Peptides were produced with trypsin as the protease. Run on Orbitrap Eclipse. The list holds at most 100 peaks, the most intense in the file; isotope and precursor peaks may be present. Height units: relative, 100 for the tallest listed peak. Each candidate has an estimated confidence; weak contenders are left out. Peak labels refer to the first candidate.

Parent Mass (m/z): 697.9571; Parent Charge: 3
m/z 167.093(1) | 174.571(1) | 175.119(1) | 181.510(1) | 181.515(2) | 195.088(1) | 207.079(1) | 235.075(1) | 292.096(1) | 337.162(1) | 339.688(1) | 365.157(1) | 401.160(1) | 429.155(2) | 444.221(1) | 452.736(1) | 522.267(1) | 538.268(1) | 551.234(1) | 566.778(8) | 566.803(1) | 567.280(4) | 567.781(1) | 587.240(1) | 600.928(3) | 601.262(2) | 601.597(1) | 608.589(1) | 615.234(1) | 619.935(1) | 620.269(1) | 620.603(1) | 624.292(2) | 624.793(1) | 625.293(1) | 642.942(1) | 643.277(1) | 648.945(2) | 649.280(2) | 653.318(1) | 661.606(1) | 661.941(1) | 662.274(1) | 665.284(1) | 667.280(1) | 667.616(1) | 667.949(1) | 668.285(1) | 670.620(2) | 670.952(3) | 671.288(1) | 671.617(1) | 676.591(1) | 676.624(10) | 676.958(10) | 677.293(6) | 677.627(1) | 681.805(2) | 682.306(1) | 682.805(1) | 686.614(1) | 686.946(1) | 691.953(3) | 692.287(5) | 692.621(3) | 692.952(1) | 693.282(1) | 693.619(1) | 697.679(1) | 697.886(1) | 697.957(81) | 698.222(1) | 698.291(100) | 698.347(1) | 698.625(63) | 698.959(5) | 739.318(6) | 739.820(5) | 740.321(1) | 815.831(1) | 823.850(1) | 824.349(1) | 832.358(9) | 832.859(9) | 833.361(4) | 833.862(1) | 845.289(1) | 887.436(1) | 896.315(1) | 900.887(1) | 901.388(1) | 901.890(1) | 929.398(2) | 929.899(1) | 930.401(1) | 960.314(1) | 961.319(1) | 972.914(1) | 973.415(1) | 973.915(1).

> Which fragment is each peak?
  175.12 y1 +R
  522.27 y4 +PYS
  339.69 y5^2+ +R
  452.74 y7^2+ +PE
  538.27 y9^2+ +GN
  566.78 y10^2+ +G
  624.29 y11^2+ +D
  681.81 y12^2+ +D
  739.32 y13^2+ +D
  832.36 y14^2+ +W
  900.89 y15^2+ +H
  600.93 y15^3+
  929.40 y16^2+ +G
  619.94 y16^3+
  972.91 y17^2+ +S
  648.95 y17^3+
  235.08 b2 +M(ox)S
  292.10 b3 +G
  429.16 b4 +H
  615.23 b5 +W
  845.29 b7 +DD
  960.31 b8 +D
  887.44 y7-NH3
  444.22 y7-NH3^2+
  823.85 y14-NH3^2+
  365.16 b4-CH4SO
  551.23 b5-CH4SO
  896.32 b8-CH4SO
  207.08 a2
  401.16 a4
  587.24 a5
  676.62 parent-CH4SO^3+
  691.95 parent-H2O^3+
  697.96 parent^3+
  167.09 int GH-CO
  195.09 int GH
  567.28 y10^2+ M+1
  567.78 y10^2+ M+2
  601.26 y15^3+ M+1
  601.60 y15^3+ M+2
  620.27 y16^3+ M+1
  620.60 y16^3+ M+2
  624.79 y11^2+ M+1
  625.29 y11^2+ M+2
  649.28 y17^3+ M+1
  676.96 parent-CH4SO^3+ M+1
  677.29 parent-CH4SO^3+ M+2
  677.63 parent-CH4SO^3+ M+3
  682.31 y12^2+ M+1
  682.81 y12^2+ M+2
  692.29 parent-H2O^3+ M+1
  692.62 parent-H2O^3+ M+2
  692.95 parent-H2O^3+ M+3
  698.29 parent^3+ M+1
  698.63 parent^3+ M+2
  698.96 parent^3+ M+3
  739.82 y13^2+ M+1
  740.32 y13^2+ M+2
  824.35 y14-NH3^2+ M+1
  832.86 y14^2+ M+1
  833.36 y14^2+ M+2
  833.86 y14^2+ M+3
  901.39 y15^2+ M+1
  901.89 y15^2+ M+2
  929.90 y16^2+ M+1
  930.40 y16^2+ M+2
  961.32 b8 M+1
  973.42 y17^2+ M+1
  973.92 y17^2+ M+2

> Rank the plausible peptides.
1. M(ox)SGHWDDDGGNPERPYSR (0.99)